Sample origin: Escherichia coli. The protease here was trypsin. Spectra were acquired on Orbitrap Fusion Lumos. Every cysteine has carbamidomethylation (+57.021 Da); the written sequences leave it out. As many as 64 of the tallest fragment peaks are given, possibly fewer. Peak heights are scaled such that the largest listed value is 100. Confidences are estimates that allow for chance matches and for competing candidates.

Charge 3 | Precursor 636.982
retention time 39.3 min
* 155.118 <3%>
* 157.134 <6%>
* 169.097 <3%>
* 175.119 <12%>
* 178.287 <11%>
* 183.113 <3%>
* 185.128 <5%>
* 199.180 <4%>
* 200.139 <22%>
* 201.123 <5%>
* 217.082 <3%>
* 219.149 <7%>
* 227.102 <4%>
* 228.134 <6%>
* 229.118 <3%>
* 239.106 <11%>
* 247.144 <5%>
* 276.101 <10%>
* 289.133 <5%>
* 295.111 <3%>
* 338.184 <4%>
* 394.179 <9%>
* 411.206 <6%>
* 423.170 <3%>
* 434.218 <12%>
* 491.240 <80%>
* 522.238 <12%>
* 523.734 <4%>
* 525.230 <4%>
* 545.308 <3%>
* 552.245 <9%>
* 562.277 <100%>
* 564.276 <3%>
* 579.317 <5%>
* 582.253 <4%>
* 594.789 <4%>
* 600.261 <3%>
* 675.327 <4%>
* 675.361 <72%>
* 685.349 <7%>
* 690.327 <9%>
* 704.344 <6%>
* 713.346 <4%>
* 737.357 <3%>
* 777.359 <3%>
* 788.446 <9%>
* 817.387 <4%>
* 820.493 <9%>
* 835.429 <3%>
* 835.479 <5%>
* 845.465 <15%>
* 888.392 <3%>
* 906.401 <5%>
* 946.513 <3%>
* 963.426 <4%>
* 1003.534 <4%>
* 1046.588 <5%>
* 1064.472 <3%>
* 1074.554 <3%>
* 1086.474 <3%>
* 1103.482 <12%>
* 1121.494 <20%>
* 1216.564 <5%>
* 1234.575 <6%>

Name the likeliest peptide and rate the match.
VFM(+15.99)QPASEGTGIIAGGAMR
Confidence: very high

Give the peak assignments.
  175.119 y1
  434.218 y4
  491.240 y5
  562.277 y6
  675.361 y7
  338.184 y7^2
  788.446 y8
  845.465 y9
  946.513 y10
  1003.534 y11
  247.144 b2
  394.179 b3
  522.238 b4
  690.327 b6
  777.359 b7
  906.401 b8
  963.426 b9
  1064.472 b10
  1121.494 b11
  1234.575 b12
  289.133 y2-17
  685.349 y15-18^2
  888.392 b8-18
  1103.482 b11-18
  1216.564 b12-18
  219.149 a2
  157.134 int IA-28
  169.097 int PA
  185.128 int IA
  217.082 int SE
  276.101 int M(+15.99)Q
  295.111 int FM(+15.99)
  423.170 int FM(+15.99)Q

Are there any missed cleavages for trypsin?
No site was missed.

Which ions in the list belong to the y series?
y1, y4, y5, y6, y7, y8, y9, y10 and y11.

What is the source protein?
Small ribosomal subunit protein uS5 (rpsE, P0A7W3), residues 94 to 112.